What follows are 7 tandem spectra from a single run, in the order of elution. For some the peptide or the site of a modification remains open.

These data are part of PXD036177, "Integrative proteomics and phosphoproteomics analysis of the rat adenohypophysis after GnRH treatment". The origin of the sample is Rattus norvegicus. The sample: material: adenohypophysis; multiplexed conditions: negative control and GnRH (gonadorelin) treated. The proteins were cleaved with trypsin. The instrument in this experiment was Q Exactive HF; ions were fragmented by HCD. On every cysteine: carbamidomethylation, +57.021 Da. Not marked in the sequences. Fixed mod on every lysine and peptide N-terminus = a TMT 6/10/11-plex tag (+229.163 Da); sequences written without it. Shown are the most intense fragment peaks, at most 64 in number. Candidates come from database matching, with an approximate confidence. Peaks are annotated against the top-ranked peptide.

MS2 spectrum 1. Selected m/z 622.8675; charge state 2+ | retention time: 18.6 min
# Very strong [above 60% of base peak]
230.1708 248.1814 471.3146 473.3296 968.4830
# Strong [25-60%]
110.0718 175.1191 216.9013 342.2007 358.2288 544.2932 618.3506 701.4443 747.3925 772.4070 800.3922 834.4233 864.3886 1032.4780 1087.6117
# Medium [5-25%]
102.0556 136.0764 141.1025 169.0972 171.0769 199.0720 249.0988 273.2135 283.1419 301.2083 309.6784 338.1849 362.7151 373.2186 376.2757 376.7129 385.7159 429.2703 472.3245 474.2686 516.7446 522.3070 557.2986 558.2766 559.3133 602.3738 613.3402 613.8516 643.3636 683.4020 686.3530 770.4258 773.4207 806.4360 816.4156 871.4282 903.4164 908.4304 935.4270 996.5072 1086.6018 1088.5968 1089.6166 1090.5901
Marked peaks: 376.2757 is y1, 473.3296 is y2, 602.3738 is y3, 701.4443 is y4, 301.2083 is b1, 429.2703 is b2, 544.2932 is b3, 643.3636 is b4, 772.4070 is b5, 273.2135 is a1, 102.0556 is immonium E, 230.1708 is whole tag
Peptide: AQDVEPK - 99%
Mods: only the fixed ones
Theoretical neutral mass: 1243.7178 Da
Matched intensity: 24%
Another precursor seems to contribute: QLM[+15.9949]ESPANEM[+15.9949]TPTR (3+), giving 175.1191 is y1, 373.2186 is y3, 471.3146 is b2, 474.2686 is y4, 618.3506 is b3, 747.3925 is b4, 834.4233 is b5, 864.3886 is y7, 935.4270 is y8, 1032.4780 is y9

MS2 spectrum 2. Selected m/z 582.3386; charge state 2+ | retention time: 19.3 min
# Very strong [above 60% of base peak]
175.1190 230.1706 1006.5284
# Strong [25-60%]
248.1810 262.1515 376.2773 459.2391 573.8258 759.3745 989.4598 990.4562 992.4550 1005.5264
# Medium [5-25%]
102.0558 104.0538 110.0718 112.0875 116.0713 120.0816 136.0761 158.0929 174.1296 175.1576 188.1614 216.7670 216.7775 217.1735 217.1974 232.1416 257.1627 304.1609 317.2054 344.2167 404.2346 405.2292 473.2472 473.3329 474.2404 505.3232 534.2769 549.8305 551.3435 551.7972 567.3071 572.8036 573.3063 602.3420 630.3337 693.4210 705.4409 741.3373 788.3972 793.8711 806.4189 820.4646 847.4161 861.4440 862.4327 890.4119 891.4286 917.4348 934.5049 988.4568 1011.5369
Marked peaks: 376.2773 is y1, 505.3232 is y2, 705.4409 is y4, 820.4646 is y5, 344.2167 is b2, 459.2391 is b3, 788.3972 is b6, 573.8258 is precursor-NH3²⁺, 102.0558 is immonium E, 230.1706 is whole tag
Peptide: GGDSLEK - 75%; or none of these - 25%

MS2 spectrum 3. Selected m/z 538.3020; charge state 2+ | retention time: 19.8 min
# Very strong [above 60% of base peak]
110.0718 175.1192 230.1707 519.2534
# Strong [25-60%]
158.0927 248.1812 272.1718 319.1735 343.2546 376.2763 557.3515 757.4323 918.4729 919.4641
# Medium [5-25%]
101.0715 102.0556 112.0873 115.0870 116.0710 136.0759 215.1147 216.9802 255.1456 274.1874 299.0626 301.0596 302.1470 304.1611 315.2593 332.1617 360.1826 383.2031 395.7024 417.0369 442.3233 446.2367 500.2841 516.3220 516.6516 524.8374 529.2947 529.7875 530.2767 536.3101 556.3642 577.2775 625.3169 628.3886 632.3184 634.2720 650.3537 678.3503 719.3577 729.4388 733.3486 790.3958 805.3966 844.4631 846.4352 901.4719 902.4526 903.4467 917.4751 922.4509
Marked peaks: 175.1192 is y1, 319.1735 is y3, 519.2534 is y5, 733.3486 is y7, 343.2546 is b1, 442.3233 is b2, 557.3515 is b3, 628.3886 is b4, 757.4323 is b5, 844.4631 is b6, 158.0927 is y1-NH3, 215.1147 is y2-NH3, 302.1470 is y3-NH3, 315.2593 is a1, 729.4388 is a5, 529.2947 is precursor-H2O²⁺, 529.7875 is precursor-NH3²⁺, 102.0556 is immonium E, 112.0873 is immonium R-NH3, 230.1707 is whole tag
Peptide: LVDAESGR - 99%
Mods: only the fixed ones
Theoretical neutral mass: 1074.5872 Da
Matched intensity: 44%

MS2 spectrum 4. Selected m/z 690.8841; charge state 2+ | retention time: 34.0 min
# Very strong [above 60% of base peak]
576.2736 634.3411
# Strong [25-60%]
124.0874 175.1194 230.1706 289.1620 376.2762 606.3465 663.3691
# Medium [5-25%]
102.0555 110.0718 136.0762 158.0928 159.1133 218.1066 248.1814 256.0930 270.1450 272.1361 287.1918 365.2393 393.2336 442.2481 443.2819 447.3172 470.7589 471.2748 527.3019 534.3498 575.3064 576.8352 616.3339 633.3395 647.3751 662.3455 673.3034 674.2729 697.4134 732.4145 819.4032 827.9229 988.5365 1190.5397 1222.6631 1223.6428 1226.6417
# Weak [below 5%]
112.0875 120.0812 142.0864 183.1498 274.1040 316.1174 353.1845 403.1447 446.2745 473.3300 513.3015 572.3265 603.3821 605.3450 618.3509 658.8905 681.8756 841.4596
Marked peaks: 376.2762 is y1, 447.3172 is y2, 534.3498 is y3, 697.4134 is y4, 841.4596 is y6, 988.5365 is y7, 393.2336 is b1, 365.2393 is a1, 681.8756 is precursor-H2O²⁺, 120.0812 is immonium F, 136.0762 is immonium Y, 230.1706 is whole tag
Peptide: YFGSYSAK - 90%
Mods: only the fixed ones
Theoretical neutral mass: 1379.7491 Da
Matched intensity: 17%

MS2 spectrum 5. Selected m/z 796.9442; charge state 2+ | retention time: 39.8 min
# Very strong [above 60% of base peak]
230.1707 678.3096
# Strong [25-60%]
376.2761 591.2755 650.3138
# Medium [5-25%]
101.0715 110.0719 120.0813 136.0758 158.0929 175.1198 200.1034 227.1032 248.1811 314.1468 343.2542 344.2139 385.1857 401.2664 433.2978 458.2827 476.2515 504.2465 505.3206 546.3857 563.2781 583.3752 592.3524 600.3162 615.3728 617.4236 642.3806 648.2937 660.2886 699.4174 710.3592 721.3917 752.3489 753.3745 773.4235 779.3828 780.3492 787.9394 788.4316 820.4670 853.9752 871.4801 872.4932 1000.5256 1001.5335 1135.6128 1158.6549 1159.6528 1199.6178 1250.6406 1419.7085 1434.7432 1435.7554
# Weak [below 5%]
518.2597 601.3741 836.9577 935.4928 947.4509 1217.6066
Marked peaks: 376.2761 is y1, 505.3206 is y2, 592.3524 is y3, 721.3917 is y4, 820.4670 is y5, 935.4928 is y6, 1135.6128 is y8, 1250.6406 is y9, 343.2542 is b1, 458.2827 is b2, 773.4235 is b5, 872.4932 is b6, 1001.5335 is b7, 1217.6066 is b9, 1199.6178 is b9-H2O, 787.9394 is precursor-H2O²⁺, 788.4316 is precursor-NH3²⁺, 230.1707 is whole tag
Peptide: LDSLDVESEK - 99%
Mods: only the fixed ones
Theoretical neutral mass: 1591.8711 Da
Matched intensity: 33%

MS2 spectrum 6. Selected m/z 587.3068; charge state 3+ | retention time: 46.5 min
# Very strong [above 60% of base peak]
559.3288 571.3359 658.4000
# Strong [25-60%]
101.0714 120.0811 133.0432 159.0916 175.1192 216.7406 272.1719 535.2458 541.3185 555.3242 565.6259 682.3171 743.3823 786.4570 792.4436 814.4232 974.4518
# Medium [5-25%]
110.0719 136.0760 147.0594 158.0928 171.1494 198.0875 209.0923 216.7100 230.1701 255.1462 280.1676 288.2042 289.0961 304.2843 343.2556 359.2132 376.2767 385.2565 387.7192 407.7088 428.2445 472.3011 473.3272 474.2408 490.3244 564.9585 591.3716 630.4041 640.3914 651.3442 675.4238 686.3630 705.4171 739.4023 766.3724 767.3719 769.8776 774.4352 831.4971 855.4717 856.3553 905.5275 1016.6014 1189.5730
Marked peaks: 175.1192 is y1, 272.1719 is y2, 385.2565 is y3, 571.3359 is y4, 686.3630 is y5, 743.3823 is y6, 814.4232 is y7, 974.4518 is y8, 359.2132 is b1, 472.3011 is b2, 559.3288 is b3, 658.4000 is b4, 786.4570 is b5, 1189.5730 is b9, 158.0928 is y1-NH3, 255.1462 is y2-NH3, 541.3185 is b3-H2O, 640.3914 is b4-H2O, 630.4041 is a4, 289.0961 is int(QC), 101.0714 is immonium Q, 133.0432 is immonium C(cam), 159.0916 is immonium W, 230.1701 is whole tag
Peptide: ELSVQCAGDWLPR - 99%
Mods: only the fixed ones
Theoretical neutral mass: 1758.8926 Da
Matched intensity: 58%

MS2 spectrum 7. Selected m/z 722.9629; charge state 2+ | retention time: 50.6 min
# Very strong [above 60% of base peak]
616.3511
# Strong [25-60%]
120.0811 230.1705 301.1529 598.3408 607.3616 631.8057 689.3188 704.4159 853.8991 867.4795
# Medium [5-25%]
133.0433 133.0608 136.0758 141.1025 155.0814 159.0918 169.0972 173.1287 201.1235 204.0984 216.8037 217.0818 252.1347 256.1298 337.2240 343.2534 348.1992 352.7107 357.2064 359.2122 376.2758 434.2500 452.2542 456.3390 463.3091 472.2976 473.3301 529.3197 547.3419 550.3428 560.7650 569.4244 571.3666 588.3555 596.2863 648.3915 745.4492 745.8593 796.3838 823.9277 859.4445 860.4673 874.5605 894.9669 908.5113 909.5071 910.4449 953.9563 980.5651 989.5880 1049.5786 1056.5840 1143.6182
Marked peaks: 376.2758 is y1, 547.3419 is y3, 648.3915 is y4, 874.5605 is y6, 989.5880 is y7, 343.2534 is b1, 456.3390 is b2, 571.3666 is b3, 230.1705 is whole tag
Peptide: LIDLLTGNK - 90%
Mods: only the fixed ones
Theoretical neutral mass: 1443.9067 Da
Matched intensity: 12%